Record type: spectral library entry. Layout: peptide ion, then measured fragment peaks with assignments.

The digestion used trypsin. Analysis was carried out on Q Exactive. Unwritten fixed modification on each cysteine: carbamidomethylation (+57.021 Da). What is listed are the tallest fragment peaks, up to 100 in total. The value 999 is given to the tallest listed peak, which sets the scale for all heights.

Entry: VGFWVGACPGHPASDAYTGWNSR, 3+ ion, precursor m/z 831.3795
171.113=19
172.108=28
175.087=93
175.119=103 y1
183.113=29
185.092=24
187.087=82
195.088=25
199.071=28
199.107=22
199.144=21
199.180=119
201.123=37
204.463=115
204.470=116
204.474=72
204.478=26
211.144=27
216.098=23
226.083=31
226.119=25
227.103=26
227.175=76
228.134=23 VGA internal
229.118=29
232.075=35
232.112=22
233.129=19
241.134=32
244.093=72
256.166=22
258.160=218
259.144=128
262.151=20 y2
264.145=88
283.144=19
286.155=78 b3-H2O
289.096=61 GAC internal
292.140=165 PGH internal
298.156=29
298.175=20
304.165=212 b3
304.331=48
306.160=103
316.150=66
332.137=19
334.155=163
341.218=76
343.175=59 WVG internal
358.213=55
360.170=29
361.187=25
375.239=24
376.194=37 y3
381.134=65
388.164=23 WNS internal
391.176=215 GFW internal
403.234=31
424.176=68
445.223=32
451.219=68
452.170=69 CPGH internal
462.250=224 a4
470.261=25
489.220=27
490.245=371 b4
519.270=19
523.208=22
544.291=26
547.266=20
552.234=165
561.316=20 a5
571.303=19 b5-H2O
580.230=318
589.313=104 b5
619.295=84 y5
647.338=23
651.301=62
666.346=29
667.349=31
679.297=132
720.341=72 y6
808.364=33 y15²⁺
883.404=95 y7
888.881=30
924.399=24
952.408=72 y18²⁺
954.442=214 y8
1001.942=37 y19²⁺
1069.468=71 y9
1156.502=72 y10
1190.636=77
1191.639=88
1227.534=70 y11
1324.500=34
1324.592=999 y12
1461.645=29 y13
1519.670=25
1613.632=22
1615.723=132 y15
Conf.: high

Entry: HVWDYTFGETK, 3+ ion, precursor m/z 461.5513
95.766=30
97.067=26
100.076=39
100.755=29
100.757=48
101.071=134
102.055=61 E immonium
107.050=71
110.072=496 H immonium
112.196=27
113.744=45
115.087=32
115.540=29
116.071=34 y2-NH3²⁺
119.050=34
120.081=846 F immonium
127.087=48
129.066=35
129.102=487 y1-H2O
130.065=129
130.086=182 y1-NH3
132.559=28
136.076=999 Y immonium
141.102=66
145.097=52
147.113=298 y1
148.563=41
151.236=32
157.134=62
157.262=31
159.092=31 W immonium
159.113=38
160.808=29
166.061=38
167.091=26
172.298=39
172.682=27
173.092=64
173.129=851
175.119=38
183.113=31
185.129=38
185.165=340
187.072=54 GE internal
187.144=38
197.129=61
201.123=188
204.134=42
205.097=54 FG internal
209.140=346 a2
210.026=378
213.087=32 ET-H2O internal
213.160=49
215.139=55
221.129=35
230.150=69 y2-H2O
231.098=38 ET internal
237.135=450 b2
248.160=290 y2
256.166=49
260.197=37
261.159=39
262.119=39
271.120=33
296.160=44
304.330=179
305.668=36
328.187=32
329.223=29
359.028=240
359.192=38 y3-H2O
361.245=71
374.890=31
377.203=41 y3
421.210=35
429.089=136
434.224=337 y4
537.303=44
538.241=354 b4
569.599=32
581.293=184 y5
593.032=38
593.341=66
682.339=48 y6
701.303=45 b5
708.368=115
709.370=120
717.435=34
721.425=224
733.042=34
749.454=41
791.253=31
814.483=39
818.791=32
856.702=31
888.950=36
1179.011=33
1220.434=32
1340.896=32
1423.588=36
Conf.: high